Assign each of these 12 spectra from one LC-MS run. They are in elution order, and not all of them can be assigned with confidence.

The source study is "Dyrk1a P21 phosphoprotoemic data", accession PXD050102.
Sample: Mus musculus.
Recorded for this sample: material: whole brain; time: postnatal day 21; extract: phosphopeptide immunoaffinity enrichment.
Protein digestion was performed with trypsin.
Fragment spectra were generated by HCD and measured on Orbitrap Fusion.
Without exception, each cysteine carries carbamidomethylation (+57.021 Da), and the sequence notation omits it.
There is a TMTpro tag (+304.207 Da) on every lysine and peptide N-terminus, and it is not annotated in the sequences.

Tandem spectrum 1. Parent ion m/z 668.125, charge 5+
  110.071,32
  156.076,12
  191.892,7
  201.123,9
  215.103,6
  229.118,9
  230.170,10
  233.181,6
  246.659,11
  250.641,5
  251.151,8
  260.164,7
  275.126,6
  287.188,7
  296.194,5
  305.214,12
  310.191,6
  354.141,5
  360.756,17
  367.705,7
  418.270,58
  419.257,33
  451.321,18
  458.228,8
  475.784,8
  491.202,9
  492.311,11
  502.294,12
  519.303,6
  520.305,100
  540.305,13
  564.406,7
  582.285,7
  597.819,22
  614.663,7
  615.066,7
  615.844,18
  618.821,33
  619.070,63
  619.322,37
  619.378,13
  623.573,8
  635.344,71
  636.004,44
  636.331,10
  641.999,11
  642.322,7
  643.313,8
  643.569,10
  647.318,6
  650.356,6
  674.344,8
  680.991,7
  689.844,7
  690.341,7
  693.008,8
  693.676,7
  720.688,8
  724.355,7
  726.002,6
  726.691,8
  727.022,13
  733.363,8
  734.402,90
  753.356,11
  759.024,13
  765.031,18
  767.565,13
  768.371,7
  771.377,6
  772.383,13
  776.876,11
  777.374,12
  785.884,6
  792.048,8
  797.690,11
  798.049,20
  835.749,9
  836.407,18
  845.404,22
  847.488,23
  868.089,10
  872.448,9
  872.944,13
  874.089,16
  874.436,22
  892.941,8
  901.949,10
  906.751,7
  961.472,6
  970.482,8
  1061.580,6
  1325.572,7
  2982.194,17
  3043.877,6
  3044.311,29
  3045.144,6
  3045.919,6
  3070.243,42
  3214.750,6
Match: NTVDLVNTHHLHSSS(+79.97)DDEDDRLK picked at isotope +1
Probability: 90%
Competing matches: NTVDLVNTHHLHSS(+79.97)SDDEDDRLK picked at isotope +1 (confidence 5%)
Localization is not certain.
Mods: phosphorylation on S15 | Calculated monoisotopic mass: 3334.6076 Da | Organism: Mus musculus | Observed mass: 3335.589 Da (M+1 peak)
Peak identities, assuming the first: 110.071 [Imm-H] | 305.214 [cleaved tag] | 360.756 [y_3(2+)] | 418.270 [y_4(2+)] | 419.257 [b_1] | 451.321 [y_1] | 475.784 [y_5(2+)] | 492.311 [a_2] | 502.294 [b_2-H2O] | 520.305 [b_2] | 540.305 [y_6(2+)] | 564.406 [y_2] | 597.819 [y_7(2+)] | 619.378 [b_3] | 689.844 [y_9-H3PO4(2+)] | 690.341 [y_9-H3PO4(2+) 13C] | 733.363 [y_10-H3PO4(2+)] | 734.402 [b_4] | 776.876 [y_11-H3PO4(2+)] | 777.374 [y_11-H3PO4(2+) 13C] | 845.404 [y_12-H3PO4(2+)] | 847.488 [b_5] | 901.949 [y_13-H3PO4(2+)] | 970.482 [y_14-H3PO4(2+)]

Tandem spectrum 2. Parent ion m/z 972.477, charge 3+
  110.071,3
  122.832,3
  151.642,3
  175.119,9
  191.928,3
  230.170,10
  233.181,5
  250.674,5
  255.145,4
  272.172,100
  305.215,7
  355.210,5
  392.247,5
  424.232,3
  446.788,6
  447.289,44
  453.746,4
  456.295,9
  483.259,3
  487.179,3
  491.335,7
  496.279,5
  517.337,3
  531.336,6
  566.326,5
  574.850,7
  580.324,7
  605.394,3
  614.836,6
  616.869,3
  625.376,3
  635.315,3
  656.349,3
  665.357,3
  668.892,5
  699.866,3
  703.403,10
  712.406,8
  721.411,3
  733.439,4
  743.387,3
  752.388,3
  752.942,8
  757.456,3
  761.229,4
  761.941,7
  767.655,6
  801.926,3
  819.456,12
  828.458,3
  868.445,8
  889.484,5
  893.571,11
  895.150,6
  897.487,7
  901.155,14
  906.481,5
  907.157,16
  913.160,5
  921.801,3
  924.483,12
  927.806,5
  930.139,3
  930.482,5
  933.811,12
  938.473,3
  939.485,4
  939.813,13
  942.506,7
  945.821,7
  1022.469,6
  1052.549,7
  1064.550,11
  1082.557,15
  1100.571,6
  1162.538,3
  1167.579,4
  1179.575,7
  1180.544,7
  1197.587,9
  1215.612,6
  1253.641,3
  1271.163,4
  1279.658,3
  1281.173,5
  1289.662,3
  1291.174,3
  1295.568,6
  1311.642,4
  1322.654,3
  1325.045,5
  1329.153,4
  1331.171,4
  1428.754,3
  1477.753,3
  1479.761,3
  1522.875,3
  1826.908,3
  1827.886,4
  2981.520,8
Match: SKS(+79.97)PASTSSVNGTPGSQLST(+79.97)PR picked at isotope +1
Probability: 85%
Competing matches: n/a
Mods: phosphorylation on S3 and phosphorylation on T20 | Calculated monoisotopic mass: 2913.4131 Da | Organism: Mus musculus | Observed mass: 2914.409 Da (M+1 peak)
Peak identities: 175.119 [y_1] | 255.145 [y_2-NH3] | 272.172 [y_2] | 305.215 [cleaved tag] | 355.210 [y_3-H3PO4] | 392.247 [b_1] | 447.289 [b_3-H3PO4(2+)] | 483.259 [internal-PGSQL] | 496.279 [b_3(2+)] | 531.336 [b_5-H3PO4(2+)] | 574.850 [b_6-H3PO4(2+)] | 580.324 [b_5(2+)] | 614.836 [b_6-H2O(2+)] | 625.376 [b_7-H3PO4(2+)] | 665.357 [b_7-H2O(2+)] | 668.892 [b_8-H3PO4(2+)] | 712.406 [b_9-H3PO4(2+)] | 752.388 [b_9-H2O(2+)] | 761.941 [b_10-H3PO4(2+)] | 801.926 [b_10-H2O(2+)] | 893.571 [b_3-H3PO4] | 924.483 [y_9-H3PO4] | 938.473 [b_13-NH3(2+)] | 939.485 [precursor-H3PO4(3+)] | 939.813 [precursor-H3PO4(3+) 13C] | 1022.469 [y_9] | 1082.557 [y_11-H3PO4] | 1162.538 [y_11-H2O] | 1180.544 [y_11] | 1522.875 [b_10-H3PO4]

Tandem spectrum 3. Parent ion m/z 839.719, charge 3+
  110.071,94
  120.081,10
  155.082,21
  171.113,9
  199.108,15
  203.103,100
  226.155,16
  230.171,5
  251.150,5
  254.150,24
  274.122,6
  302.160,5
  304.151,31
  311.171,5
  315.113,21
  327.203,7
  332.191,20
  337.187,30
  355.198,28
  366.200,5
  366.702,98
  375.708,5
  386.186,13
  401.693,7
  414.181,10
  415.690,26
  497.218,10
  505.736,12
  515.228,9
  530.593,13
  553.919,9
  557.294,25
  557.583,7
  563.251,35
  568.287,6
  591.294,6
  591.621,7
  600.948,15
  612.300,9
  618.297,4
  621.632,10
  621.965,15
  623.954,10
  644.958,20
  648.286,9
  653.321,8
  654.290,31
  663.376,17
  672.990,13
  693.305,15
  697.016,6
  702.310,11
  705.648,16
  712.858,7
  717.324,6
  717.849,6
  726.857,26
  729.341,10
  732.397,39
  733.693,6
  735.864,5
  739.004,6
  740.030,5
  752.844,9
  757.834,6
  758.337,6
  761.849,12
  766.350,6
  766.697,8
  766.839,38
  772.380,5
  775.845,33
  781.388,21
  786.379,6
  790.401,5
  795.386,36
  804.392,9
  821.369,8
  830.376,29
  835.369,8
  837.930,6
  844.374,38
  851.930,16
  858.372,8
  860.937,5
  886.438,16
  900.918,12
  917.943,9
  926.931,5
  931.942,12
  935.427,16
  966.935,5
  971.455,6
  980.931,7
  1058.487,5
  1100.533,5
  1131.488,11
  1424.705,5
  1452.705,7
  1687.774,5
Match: SRDS(+79.97)PTGSSGSFHLCPGVTPS
Probability: 90%
Competing matches: n/a
Mods: phosphorylation on S4 | Calculated monoisotopic mass: 2516.1328 Da | Organism: Mus musculus | Observed mass: 2516.135 Da
Peak identities: 110.071 [Imm-H] | 120.081 [Imm-F] | 155.082 [internal-PG] | 171.113 [internal-PT-CO] | 199.108 [internal-PT] | 203.103 [y_2] | 251.150 [internal-HL] | 254.150 [internal-PGV] | 274.122 [internal-LC] | 304.151 [y_3] | 315.113 [internal-CPG] | 332.191 [b_3(2+)] | 355.198 [internal-PGVT] | 366.702 [b_4-H3PO4(2+)] | 414.181 [internal-CPGV] | 415.690 [b_4(2+)] | 505.736 [b_6-H2O(2+)] | 557.294 [y_6] | 653.321 [b_11-H3PO4(2+)] | 663.376 [b_3] | 693.305 [b_11-H2O(2+)] | 702.310 [b_11(2+)] | 717.324 [y_7] | 726.857 [b_12-H3PO4(2+)] | 732.397 [b_4-H3PO4] | 766.839 [b_12-H2O(2+)] | 775.845 [b_12(2+)] | 795.386 [b_13-H3PO4(2+)] | 830.376 [b_4] | 835.369 [b_13-H2O(2+)] | 844.374 [b_13(2+)] | 851.930 [b_14-H3PO4(2+)] | 900.918 [b_14(2+)] | 931.942 [b_15-H3PO4(2+)] | 980.931 [b_15(2+)] | 1452.705 [b_12-H3PO4] | 1687.774 [y_17]

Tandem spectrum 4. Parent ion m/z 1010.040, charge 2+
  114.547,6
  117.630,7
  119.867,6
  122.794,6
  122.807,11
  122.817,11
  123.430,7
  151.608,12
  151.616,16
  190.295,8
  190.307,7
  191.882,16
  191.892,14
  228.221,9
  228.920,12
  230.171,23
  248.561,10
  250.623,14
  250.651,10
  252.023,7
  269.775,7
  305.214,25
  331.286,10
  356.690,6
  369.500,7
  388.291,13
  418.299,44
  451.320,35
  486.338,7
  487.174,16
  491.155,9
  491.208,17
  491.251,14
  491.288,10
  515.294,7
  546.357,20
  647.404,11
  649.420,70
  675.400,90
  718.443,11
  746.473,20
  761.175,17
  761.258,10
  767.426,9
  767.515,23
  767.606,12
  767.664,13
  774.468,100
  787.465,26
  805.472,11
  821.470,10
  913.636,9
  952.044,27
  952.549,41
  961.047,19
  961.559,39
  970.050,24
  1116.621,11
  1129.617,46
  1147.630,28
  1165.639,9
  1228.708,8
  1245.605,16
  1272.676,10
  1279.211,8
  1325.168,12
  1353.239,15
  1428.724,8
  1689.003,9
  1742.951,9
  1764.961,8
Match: LQEVPSASSS(+79.97)PTK
Probability: 90%
Competing matches: LQEVPSASS(+79.97)SPTK (confidence 5%)
Localization is not certain.
Mods: phosphorylation on S10 | Calculated monoisotopic mass: 2018.0582 Da | Organism: Mus musculus | Observed mass: 2018.065 Da
Peak identities, assuming the first: 305.214 [cleaved tag] | 418.299 [b_1] | 451.320 [y_1] | 546.357 [b_2] | 647.404 [a_3] | 649.420 [y_3] | 675.400 [b_3] | 718.443 [y_4-H3PO4] | 746.473 [a_4] | 774.468 [b_4] | 805.472 [y_5-H3PO4] | 961.047 [precursor-H3PO4(2+)] | 1116.621 [b_8] | 1147.630 [y_9-H3PO4] | 1245.605 [y_9] | 1272.676 [b_10-H3PO4]

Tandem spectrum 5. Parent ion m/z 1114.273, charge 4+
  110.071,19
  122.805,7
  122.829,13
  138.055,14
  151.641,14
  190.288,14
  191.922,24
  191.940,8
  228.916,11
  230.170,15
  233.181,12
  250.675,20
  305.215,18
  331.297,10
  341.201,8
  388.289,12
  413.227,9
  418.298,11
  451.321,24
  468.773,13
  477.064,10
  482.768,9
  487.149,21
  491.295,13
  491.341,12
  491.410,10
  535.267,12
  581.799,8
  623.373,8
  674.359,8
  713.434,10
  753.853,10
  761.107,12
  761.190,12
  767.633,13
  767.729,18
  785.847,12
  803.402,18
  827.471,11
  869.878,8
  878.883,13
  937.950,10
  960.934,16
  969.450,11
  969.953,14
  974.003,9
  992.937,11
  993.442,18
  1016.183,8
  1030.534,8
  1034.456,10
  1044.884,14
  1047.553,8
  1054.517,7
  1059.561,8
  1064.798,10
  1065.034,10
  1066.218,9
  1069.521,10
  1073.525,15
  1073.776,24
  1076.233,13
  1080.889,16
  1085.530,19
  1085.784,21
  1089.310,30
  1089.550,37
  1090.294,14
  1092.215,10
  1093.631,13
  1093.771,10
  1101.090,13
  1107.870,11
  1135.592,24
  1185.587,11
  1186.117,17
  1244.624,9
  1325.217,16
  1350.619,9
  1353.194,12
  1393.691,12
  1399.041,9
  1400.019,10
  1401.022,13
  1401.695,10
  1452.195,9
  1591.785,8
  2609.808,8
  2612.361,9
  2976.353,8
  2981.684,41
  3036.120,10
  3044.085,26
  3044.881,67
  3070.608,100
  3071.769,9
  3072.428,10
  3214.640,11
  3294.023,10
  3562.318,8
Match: IHSANHM(+15.99)DDNDGELDT(+79.97)PINYSLKYSDEQLNSGR picked at isotope +1
Probability: 35%
Competing matches: IHSANHM(+15.99)DDNDGELDTPINYS(+79.97)LKYSDEQLNSGR picked at isotope +1 (confidence 25%); IHSANHM(+15.99)DDNDGELDTPINYSLKYS(+79.97)DEQLNSGR picked at isotope +1 (confidence 25%)
Localization is not certain.
Organism: Mus musculus | Observed mass: 4453.063 Da (M+1 peak)
Peak identities, assuming the first: 110.071 [Imm-H] | 305.215 [cleaved tag] | 418.298 [b_1] | 482.768 [b_6(2+)] | 674.359 [y_6] | 713.434 [b_4] | 785.847 [b_11(2+)] | 803.402 [y_7] | 827.471 [b_5] | 869.878 [b_13-H2O(2+)] | 878.883 [b_13(2+)] | 974.003 [y_14-NH3(2+)] | 992.937 [b_15(2+)] | 993.442 [b_15(2+) 13C] | 1030.534 [y_15-H2O(2+)] | 1034.456 [b_16-H3PO4(2+)] | 1135.592 [y_17-H2O(2+)] | 1186.117 [y_18-H3PO4(2+)]

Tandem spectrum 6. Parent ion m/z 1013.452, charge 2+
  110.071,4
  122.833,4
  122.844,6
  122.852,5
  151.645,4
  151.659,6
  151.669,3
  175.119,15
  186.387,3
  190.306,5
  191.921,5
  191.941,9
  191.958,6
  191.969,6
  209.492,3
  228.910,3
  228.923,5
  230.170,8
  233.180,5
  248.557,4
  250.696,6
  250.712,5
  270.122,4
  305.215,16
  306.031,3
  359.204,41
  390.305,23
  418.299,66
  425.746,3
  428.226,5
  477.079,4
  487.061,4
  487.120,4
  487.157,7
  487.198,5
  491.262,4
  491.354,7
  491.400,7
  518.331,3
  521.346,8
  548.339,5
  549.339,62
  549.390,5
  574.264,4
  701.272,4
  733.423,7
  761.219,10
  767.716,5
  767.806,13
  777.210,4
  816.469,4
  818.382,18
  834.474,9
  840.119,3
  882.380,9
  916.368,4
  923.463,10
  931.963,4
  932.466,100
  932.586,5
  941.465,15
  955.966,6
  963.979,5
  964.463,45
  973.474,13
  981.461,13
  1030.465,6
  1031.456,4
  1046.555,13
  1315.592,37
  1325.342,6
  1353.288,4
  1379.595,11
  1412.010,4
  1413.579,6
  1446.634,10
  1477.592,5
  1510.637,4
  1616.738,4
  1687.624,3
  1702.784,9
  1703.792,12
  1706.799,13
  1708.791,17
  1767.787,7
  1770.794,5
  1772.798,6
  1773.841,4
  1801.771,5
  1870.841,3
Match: LMPSTPDSGM(+15.99)YS(+79.97)PSR
Probability: 95%
Competing matches: n/a
Mods: oxidation on M10 and phosphorylation on S12 | Calculated monoisotopic mass: 2024.8909 Da | Organism: Mus musculus | Observed mass: 2024.889 Da
Peak identities: 175.119 [y_1] | 305.215 [cleaved tag] | 359.204 [y_3] | 390.305 [a_1] | 418.299 [b_1] | 428.226 [y_4-H3PO4] | 521.346 [a_2] | 549.339 [b_2] | 733.423 [b_4] | 816.469 [b_5-H2O] | 834.474 [b_5] | 882.380 [y_8-H3PO4] | 964.463 [precursor-H3PO4(2+)] | 981.461 [precursor-CH4SO(2+)] | 1046.555 [b_7] | 1379.595 [y_13-H3PO4] | 1413.579 [y_13-CH4SO] | 1510.637 [y_14-H3PO4]

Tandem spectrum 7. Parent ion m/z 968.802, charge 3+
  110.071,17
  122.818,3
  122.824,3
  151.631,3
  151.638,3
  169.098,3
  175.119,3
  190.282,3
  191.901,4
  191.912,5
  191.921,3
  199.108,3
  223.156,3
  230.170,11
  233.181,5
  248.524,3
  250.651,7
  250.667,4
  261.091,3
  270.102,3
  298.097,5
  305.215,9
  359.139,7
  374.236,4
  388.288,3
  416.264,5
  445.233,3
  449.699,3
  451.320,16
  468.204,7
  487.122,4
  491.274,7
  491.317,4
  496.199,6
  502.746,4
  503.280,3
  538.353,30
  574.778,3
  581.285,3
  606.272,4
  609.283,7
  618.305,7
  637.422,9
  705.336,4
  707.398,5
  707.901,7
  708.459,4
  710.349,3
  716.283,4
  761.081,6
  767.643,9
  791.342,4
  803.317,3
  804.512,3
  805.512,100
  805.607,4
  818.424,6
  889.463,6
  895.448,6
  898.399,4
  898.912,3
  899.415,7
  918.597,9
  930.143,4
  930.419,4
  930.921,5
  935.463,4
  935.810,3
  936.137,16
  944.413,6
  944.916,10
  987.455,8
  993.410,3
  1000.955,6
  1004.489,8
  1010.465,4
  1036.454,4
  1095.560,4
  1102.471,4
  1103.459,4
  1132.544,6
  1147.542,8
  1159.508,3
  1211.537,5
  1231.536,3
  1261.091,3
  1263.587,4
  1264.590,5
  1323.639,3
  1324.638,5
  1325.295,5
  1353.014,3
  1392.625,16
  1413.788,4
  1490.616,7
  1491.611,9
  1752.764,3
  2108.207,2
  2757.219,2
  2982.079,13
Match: S(+79.97)EDSLADQMEPTCHLPAVSK picked at isotope +1
Probability: 99%
Competing matches: n/a
Mods: phosphorylation on S1 | Calculated monoisotopic mass: 2902.3739 Da | Organism: Mus musculus | Observed mass: 2903.384 Da (M+1 peak)
Peak identities: 110.071 [Imm-H] | 169.098 [internal-PA] | 199.108 [internal-PT] | 261.091 [internal-ME] | 270.102 [internal-CH-CO] | 298.097 [internal-CH] | 305.215 [cleaved tag] | 359.139 [internal-PTC] | 451.320 [y_1] | 496.199 [internal-PTCH] | 503.280 [b_2-H3PO4] | 538.353 [y_2] | 609.283 [internal-PTCHL] | 618.305 [b_3-H3PO4] | 637.422 [y_3] | 705.336 [b_4-H3PO4] | 707.398 [y_10(2+)] | 707.901 [y_10(2+) 13C] | 708.459 [y_4] | 716.283 [b_3] | 803.317 [b_4] | 805.512 [y_5] | 818.424 [b_5-H3PO4] | 889.463 [b_6-H3PO4] | 898.399 [b_5-H2O] | 918.597 [y_6] | 935.810 [precursor-H3PO4(3+)] | 936.137 [precursor-H3PO4(3+) 13C] | 944.413 [b_14-H3PO4(2+)] | 944.916 [b_14-H3PO4(2+) 13C] | 993.410 [b_14(2+)] | 1000.955 [b_15-H3PO4(2+)] | 1004.489 [b_7-H3PO4] | 1102.471 [b_7] | 1132.544 [b_8-H3PO4] | 1263.587 [b_9-H3PO4] | 1264.590 [b_9-H3PO4 13C] | 1392.625 [b_10-H3PO4] | 1413.788 [y_10] | 1490.616 [b_10] | 1491.611 [b_10 13C]

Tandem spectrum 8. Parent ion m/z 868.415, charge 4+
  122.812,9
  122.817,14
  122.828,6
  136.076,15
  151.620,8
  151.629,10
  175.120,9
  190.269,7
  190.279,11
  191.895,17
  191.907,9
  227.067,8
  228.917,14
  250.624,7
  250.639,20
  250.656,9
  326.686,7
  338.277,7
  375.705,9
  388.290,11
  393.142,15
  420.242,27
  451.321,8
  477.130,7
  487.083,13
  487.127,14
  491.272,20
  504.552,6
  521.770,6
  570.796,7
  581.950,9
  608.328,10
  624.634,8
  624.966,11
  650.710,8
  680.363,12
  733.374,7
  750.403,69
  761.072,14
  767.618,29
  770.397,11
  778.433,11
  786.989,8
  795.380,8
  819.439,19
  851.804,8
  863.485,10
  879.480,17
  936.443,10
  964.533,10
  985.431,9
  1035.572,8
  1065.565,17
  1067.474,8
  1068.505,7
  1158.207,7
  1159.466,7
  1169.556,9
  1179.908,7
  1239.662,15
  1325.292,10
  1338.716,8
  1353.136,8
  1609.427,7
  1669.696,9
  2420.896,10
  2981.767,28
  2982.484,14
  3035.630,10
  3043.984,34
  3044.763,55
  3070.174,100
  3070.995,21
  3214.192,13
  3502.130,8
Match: DPYDS(+79.97)SEDDKEYVGFATLPNQVHR
Probability: 50%
Competing matches: DPYDSS(+79.97)EDDKEYVGFATLPNQVHR (confidence 35%)
Localization is not certain.
Organism: Mus musculus | Observed mass: 3469.631 Da
Peak identities, assuming the first: 136.076 [Imm-Y] | 175.120 [y_1] | 375.705 [y_6(2+)] | 420.242 [b_1] | 680.363 [b_3] | 733.374 [y_6-NH3] | 750.403 [y_6] | 795.380 [b_4] | 863.485 [y_7] | 936.443 [b_11-H3PO4(2+)] | 964.533 [y_8] | 985.431 [b_11(2+)] | 1035.572 [y_9] | 1169.556 [b_15-H3PO4(2+)] | 1239.662 [y_11]

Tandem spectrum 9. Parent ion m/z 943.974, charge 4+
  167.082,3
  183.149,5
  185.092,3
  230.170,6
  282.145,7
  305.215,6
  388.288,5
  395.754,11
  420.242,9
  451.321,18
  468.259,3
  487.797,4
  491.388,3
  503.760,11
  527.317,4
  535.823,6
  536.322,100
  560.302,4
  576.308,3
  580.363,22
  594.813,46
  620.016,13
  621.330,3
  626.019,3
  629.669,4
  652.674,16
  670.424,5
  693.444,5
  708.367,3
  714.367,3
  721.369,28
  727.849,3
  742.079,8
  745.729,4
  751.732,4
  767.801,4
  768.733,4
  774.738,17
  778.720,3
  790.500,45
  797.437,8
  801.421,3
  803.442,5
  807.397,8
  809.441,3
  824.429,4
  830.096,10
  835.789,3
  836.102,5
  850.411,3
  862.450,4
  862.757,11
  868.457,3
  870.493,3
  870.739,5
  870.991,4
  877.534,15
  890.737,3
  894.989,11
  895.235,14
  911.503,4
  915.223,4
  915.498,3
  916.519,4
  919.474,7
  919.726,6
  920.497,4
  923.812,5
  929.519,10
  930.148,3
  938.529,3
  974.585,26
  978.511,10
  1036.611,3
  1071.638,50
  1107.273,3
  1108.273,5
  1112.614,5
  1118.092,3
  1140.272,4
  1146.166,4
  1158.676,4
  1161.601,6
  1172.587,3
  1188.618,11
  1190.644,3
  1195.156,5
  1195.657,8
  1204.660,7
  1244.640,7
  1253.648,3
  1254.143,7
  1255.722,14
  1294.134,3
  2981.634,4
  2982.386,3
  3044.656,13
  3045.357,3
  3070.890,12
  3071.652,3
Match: DVSDERLS(+79.97)PAKS(+79.97)PSLS(+79.97)PSPPSPIEK
Probability: 75%
Competing matches: DVSDERLS(+79.97)PAKS(+79.97)PS(+79.97)LSPSPPSPIEK (confidence 20%); DVSDERLS(+79.97)PAKSPS(+79.97)LS(+79.97)PSPPSPIEK (confidence 5%)
Localization is not certain.
Organism: Mus musculus | Observed mass: 3771.867 Da
Peak identities, assuming the first: 167.082 [internal-PS-H2O] | 185.092 [internal-PS] | 282.145 [internal-PSP] | 305.215 [cleaved tag] | 395.754 [y_4(2+)] | 420.242 [b_1] | 451.321 [y_1] | 487.797 [y_6(2+)] | 503.760 [b_6(2+)] | 527.317 [y_7-H2O(2+)] | 536.322 [y_7(2+)] | 560.302 [b_7(2+)] | 580.363 [y_2] | 594.813 [b_8-H3PO4(2+)] | 621.330 [internal-PPSPIE] | 629.669 [b_11(3+)] | 693.444 [y_3] | 721.369 [b_4] | 727.849 [b_10(2+)] | 790.500 [y_4] | 850.411 [b_5] | 877.534 [y_5] | 919.474 [precursor-H3PO4(4+)] | 919.726 [precursor-H3PO4(4+) 13C] | 974.585 [y_6] | 978.511 [b_12-H3PO4(2+)] | 1071.638 [y_7] | 1158.676 [y_8] | 1188.618 [b_8-H3PO4] | 1195.156 [y_17-H3PO4(2+)] | 1195.657 [y_17-H3PO4(2+) 13C] | 1255.722 [y_9]

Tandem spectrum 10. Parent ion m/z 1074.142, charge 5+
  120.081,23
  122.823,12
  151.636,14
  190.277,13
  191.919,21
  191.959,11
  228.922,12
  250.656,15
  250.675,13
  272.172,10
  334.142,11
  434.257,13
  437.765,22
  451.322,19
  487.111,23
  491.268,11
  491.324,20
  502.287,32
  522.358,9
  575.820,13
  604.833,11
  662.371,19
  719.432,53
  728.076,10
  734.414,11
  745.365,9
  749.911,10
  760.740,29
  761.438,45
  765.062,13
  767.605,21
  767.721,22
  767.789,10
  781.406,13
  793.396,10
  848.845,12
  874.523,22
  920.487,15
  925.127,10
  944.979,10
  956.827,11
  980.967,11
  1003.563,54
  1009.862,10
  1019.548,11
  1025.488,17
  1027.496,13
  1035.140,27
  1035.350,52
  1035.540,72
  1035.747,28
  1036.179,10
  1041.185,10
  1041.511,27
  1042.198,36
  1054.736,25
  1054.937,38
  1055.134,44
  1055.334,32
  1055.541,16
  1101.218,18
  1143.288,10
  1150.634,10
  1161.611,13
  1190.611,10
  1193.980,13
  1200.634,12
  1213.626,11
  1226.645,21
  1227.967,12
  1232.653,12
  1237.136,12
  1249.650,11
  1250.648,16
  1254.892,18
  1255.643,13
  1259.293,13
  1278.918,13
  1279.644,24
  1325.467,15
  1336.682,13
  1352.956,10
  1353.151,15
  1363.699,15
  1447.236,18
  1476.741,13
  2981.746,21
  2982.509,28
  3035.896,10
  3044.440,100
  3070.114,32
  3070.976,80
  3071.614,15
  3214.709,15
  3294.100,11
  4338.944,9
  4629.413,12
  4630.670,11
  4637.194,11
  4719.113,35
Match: EIDVLEFGES(+79.97)APAASKENSAAPS(+79.97)PGRPQSAS(+79.97)PAKEEQK
Probability: 20%
Competing matches: EIDVLEFGESAPAASKENS(+79.97)AAPS(+79.97)PGRPQSAS(+79.97)PAKEEQK (confidence 10%); EIDVLEFGESAPAAS(+79.97)KENSAAPS(+79.97)PGRPQSAS(+79.97)PAKEEQK (confidence 10%); EIDVLEFGES(+79.97)APAASKENSAAPSPGRPQS(+79.97)AS(+79.97)PAKEEQK (confidence 5%)
Localization is not certain.
Observed mass: 5365.674 Da
Peak identities, assuming the first: 120.081 [Imm-F] | 434.257 [b_1] | 451.322 [y_1] | 662.371 [b_3] | 719.432 [y_7(2+)] | 761.438 [b_4] | 874.523 [b_5] | 1003.563 [b_6] | 1150.634 [b_7] | 1232.653 [y_17-H3PO4(2+)] | 1279.644 [b_18-H2O(2+)] | 1336.682 [b_9] | 1476.741 [b_11-H3PO4]

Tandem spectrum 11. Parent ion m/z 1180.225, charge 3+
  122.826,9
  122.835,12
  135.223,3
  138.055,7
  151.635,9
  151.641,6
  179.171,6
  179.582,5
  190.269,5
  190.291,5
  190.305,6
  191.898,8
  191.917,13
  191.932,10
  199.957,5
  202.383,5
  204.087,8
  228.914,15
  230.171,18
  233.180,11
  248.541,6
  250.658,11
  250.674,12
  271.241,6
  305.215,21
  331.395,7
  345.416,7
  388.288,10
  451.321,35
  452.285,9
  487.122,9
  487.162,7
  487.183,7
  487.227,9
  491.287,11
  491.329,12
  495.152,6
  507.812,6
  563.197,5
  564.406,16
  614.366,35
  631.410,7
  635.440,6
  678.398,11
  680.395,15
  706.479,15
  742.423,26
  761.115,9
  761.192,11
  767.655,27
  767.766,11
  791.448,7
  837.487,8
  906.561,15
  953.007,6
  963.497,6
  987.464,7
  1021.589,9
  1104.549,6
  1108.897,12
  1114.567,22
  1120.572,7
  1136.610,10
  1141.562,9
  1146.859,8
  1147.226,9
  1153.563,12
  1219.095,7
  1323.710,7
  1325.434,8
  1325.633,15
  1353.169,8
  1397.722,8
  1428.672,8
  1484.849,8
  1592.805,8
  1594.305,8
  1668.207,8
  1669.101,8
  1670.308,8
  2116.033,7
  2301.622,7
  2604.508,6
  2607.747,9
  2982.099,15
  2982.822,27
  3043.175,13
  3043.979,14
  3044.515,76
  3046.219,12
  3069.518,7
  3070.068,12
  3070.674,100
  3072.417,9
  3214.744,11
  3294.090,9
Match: FIDKDQQPS(+79.97)GS(+79.97)EGEDDDAEAALK picked at isotope +1
Probability: 98%
Competing matches: n/a
Mods: phosphorylation on S9 and phosphorylation on S11 | Calculated monoisotopic mass: 3536.6419 Da | Organism: Mus musculus | Observed mass: 3537.653 Da (M+1 peak)
Peak identities: 305.215 [cleaved tag] | 451.321 [y_1] | 452.285 [b_1] | 564.406 [y_2] | 614.366 [b_5(2+)] | 635.440 [y_3] | 678.398 [b_6(2+)] | 680.395 [b_3] | 706.479 [y_4] | 742.423 [b_7(2+)] | 906.561 [y_6] | 1021.589 [y_7] | 1136.610 [y_8] | 1147.226 [precursor-H3PO4(3+)]

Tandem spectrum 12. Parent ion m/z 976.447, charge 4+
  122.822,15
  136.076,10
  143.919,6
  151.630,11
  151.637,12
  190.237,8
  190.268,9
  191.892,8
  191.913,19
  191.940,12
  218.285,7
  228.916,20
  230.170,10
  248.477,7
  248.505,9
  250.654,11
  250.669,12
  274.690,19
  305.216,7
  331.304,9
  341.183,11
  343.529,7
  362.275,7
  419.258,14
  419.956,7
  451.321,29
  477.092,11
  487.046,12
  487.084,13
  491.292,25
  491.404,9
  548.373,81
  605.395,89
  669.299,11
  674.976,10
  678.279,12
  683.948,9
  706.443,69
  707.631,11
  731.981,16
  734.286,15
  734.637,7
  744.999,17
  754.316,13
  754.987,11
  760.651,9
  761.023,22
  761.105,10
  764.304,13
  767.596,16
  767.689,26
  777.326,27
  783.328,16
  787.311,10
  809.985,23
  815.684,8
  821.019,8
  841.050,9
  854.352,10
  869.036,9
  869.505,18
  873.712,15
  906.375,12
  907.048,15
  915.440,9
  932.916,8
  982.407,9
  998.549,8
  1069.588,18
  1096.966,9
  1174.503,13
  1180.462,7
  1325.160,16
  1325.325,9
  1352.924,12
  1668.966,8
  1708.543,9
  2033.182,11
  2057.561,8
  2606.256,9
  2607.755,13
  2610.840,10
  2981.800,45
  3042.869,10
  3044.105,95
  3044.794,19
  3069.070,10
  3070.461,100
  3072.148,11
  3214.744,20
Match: not identified
Observed mass: 3901.759 Da